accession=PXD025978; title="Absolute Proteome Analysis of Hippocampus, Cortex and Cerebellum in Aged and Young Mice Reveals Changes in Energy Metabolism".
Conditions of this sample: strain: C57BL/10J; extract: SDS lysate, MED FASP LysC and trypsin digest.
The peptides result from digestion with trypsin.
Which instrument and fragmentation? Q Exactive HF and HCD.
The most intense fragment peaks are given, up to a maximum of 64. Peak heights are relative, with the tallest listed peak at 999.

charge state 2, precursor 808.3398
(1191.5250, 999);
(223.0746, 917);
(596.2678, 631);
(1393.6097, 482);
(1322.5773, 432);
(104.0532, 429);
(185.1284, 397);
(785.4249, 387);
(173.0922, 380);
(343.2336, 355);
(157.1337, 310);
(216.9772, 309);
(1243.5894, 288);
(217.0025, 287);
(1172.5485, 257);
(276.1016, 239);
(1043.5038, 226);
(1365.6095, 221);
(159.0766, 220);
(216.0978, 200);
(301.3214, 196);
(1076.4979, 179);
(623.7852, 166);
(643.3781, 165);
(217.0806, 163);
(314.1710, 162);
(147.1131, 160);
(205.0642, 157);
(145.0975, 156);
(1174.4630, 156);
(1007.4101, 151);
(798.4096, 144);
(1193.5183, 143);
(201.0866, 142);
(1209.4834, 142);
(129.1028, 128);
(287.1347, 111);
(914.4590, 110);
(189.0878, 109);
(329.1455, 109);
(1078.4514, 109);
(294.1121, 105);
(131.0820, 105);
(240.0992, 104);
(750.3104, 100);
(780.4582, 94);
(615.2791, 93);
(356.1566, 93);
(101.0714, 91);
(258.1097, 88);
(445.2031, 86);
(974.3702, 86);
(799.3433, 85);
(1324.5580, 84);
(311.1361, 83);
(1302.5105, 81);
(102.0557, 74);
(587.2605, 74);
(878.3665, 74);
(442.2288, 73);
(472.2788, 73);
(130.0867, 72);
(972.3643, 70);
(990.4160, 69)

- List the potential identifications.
  #1 LAEQAERYDDMATC (0.99)

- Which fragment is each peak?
  101.0714 [imm(Q)]; 102.0557 [imm(E)]; 104.0532 [imm(M)]; 145.0975 [internal-AT-28]; 157.1337 [a2]; 173.0922 [internal-AT]; 185.1284 [b2]; 201.0866 [internal-AE]; 205.0642 [y2-18]; 223.0746 [y2]; 240.0992 [internal-EQ-18]; 258.1097 [internal-EQ]; 276.1016 [y3-18]; 294.1121 [y3]; 311.1361 [internal-AEQ-18]; 314.1710 [b3]; 329.1455 [internal-AEQ]; 442.2288 [b4]; 587.2605 [b10-18^2]; 596.2678 [b10^2]; 798.4096 [b7]; 974.3702 [y8]; 1076.4979 [b9]; 1191.5250 [b10]; 1302.5105 [y11]; 1322.5773 [b11]; 1365.6095 [a12]; 1393.6097 [b12]

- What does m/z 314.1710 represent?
  The signal at m/z 314.1710 corresponds to b3, namely the first 3 residues (LAE), charge 1+.